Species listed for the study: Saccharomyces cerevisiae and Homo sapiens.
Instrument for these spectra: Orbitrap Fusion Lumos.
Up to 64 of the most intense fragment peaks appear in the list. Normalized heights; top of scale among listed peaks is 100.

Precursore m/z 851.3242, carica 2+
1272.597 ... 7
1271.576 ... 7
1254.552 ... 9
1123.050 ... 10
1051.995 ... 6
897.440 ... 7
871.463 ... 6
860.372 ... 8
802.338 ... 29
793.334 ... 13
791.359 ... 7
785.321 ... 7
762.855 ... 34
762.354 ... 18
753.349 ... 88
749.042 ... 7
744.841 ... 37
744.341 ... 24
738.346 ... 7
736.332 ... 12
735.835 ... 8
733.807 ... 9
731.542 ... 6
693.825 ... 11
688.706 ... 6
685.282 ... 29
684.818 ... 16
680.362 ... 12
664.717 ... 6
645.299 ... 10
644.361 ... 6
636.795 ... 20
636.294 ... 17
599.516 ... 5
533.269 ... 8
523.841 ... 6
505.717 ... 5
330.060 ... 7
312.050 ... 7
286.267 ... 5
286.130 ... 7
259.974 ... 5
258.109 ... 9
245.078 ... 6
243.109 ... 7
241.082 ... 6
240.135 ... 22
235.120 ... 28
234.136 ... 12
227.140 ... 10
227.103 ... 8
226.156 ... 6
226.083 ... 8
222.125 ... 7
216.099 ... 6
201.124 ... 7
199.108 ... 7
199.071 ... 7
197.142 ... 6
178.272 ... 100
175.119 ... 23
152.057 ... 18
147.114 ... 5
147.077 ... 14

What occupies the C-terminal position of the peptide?
Arginine, symbol R.

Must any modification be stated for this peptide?
The answer is yes: phosphorylation on S3 and phosphorylation on S6.

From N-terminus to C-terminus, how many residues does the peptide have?
Number of residues: 12.

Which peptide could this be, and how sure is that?
HPS[Phospho]WRS[Phospho]EETQER
P(correct): 98%

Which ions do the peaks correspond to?
y1 at 175.119; y4 at 533.269; y6 at 791.359; b2 at 235.120; y5-NH3 at 645.299; y7-H3PO4 at 860.372; y10-H3PO4^2+ at 685.282; y11-H3PO4^2+ at 733.807; prec-H3PO4^2+ at 802.338

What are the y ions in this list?
y1, y4 and y6.

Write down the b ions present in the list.
b2.

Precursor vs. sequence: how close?
The error is -0.4 ppm relative to the theoretical m/z of 851.3245.